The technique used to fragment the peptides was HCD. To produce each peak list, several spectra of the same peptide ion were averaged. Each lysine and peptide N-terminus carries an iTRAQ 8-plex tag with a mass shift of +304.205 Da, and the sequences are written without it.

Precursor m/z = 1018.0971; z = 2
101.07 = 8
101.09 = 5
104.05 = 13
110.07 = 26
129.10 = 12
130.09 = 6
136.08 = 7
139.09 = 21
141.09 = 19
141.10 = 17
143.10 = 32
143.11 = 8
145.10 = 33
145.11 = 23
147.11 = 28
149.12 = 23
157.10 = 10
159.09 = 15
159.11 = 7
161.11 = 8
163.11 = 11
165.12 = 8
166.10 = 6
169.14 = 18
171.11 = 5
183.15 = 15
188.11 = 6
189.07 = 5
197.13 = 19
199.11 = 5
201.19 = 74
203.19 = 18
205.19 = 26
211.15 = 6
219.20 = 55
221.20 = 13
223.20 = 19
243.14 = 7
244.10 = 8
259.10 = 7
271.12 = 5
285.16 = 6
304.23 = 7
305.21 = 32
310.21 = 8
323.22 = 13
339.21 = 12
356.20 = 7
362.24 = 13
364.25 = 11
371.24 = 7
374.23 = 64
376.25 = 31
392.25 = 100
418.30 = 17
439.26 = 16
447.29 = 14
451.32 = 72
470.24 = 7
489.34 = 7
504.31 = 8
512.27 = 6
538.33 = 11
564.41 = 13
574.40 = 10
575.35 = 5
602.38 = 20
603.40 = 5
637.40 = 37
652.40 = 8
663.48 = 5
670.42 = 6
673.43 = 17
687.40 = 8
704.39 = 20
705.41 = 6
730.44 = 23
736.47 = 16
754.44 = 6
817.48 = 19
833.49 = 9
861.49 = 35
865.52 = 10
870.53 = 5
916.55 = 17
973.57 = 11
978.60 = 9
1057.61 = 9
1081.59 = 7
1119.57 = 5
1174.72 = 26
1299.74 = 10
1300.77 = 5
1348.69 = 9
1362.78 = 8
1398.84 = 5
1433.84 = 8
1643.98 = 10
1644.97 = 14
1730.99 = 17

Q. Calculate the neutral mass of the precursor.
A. The expression (m/z − 1.00728) × 2 evaluates to 2034.180 Da.

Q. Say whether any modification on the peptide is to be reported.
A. No, none.

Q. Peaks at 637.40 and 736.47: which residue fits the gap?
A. The two peaks differ by 99.07; this matches valine (V), residue mass 99.07.

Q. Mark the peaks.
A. y1 at 451.32, y2 at 637.40, y3 at 736.47, y4 at 865.52, y5 at 978.60, y7 at 1174.72, y9 at 1362.78, y10 at 1433.84, y12 at 1643.98, b1 at 392.25, b3 at 602.38, b4 at 673.43, b5 at 730.44, b6 at 861.49, b8 at 1057.61, b10 at 1299.74, a1 at 364.25, a3 at 574.40, a6 at 833.49, PVL internal at 310.21, PIAG internal at 339.21, PVLE internal at 439.26, PIAGM internal at 470.24, PVLEV internal at 538.33, Imm-M at 104.05, Imm-W at 159.09, cleaved tag at 305.21, b3 M+1 at 603.40, b10 M+1 at 1300.77, y12 M+1 at 1644.97

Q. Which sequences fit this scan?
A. SPIAGMPVLEVWK
Match probability: 99%
Next best: nothing close

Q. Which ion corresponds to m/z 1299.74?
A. The ion b10 accounts for m/z 1299.74: the first 10 residues (SPIAGMPVLE), charge 1+.

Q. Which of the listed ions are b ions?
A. b1, b3, b4, b5, b6, b8 and b10.